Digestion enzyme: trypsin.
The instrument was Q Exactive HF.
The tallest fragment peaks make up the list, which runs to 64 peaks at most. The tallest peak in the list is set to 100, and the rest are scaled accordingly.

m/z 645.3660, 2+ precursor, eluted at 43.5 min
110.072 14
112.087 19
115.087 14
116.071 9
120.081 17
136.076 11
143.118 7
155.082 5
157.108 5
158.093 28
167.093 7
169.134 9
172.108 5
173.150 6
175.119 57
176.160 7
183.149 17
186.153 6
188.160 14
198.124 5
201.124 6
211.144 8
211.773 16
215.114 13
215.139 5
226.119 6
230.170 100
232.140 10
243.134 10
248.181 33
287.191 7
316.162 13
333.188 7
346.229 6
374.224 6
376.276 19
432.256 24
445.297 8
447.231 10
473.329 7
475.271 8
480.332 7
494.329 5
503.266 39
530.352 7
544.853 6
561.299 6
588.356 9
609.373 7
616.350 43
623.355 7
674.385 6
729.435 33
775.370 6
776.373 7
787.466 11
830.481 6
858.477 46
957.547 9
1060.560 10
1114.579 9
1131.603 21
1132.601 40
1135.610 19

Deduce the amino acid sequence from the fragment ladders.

Neutral precursor mass: 1288.717 Da, from m/z 645.3660 at charge 2+.

y ladder from the C-terminus, baseline water + proton = 19.018:
y1 175.119: +156.101 = R
y2 232.140: +57.021 = G
y3 333.188: +101.048 = T
y4 432.256: +99.068 = V
y5 561.299: +129.043 = E
y6 674.385: +113.086 = L/I
y7 787.466: +113.081 = L/I
Remaining mass between the last y ion and MH+: 502.26 = a mass that would fit C(+57.02) + L/I, or S + W, after taking off the terminal +229.16

b ladder, read from the N-terminal end, beginning with a proton (1.007):
b1 287.191: +286.184 = G with the terminal +229.16
b2 374.224: +87.033 = S
b3 503.266: +129.042 = E
b4 616.350: +113.084 = L/I
b5 729.435: +113.085 = L/I
b6 858.477: +129.042 = E
b7 957.547: +99.070 = V
Between the last b ion and the whole peptide (MH+ - H2O): 314.17 = an unresolved gap

The peptide that matches is [TMT6plex]-GSEILEVTGR, with a calculated mass of 1288.719 Da. The mass differences alone cannot distinguish L from I.

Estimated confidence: 99%
Labelled peaks:
mz,ion
112.087,imm R-NH3
157.108,y1-H2O
158.093,y1-NH3
175.119,y1
215.114,y2-NH3
230.170,tag ion
232.140,y2
287.191,b1
316.162,y3-NH3
333.188,y3
346.229,a2
374.224,b2
432.256,y4
475.271,a3
503.266,b3
561.299,y5
588.356,a4
616.350,b4
674.385,y6
729.435,b5
787.466,y7
830.481,a6
858.477,b6
957.547,b7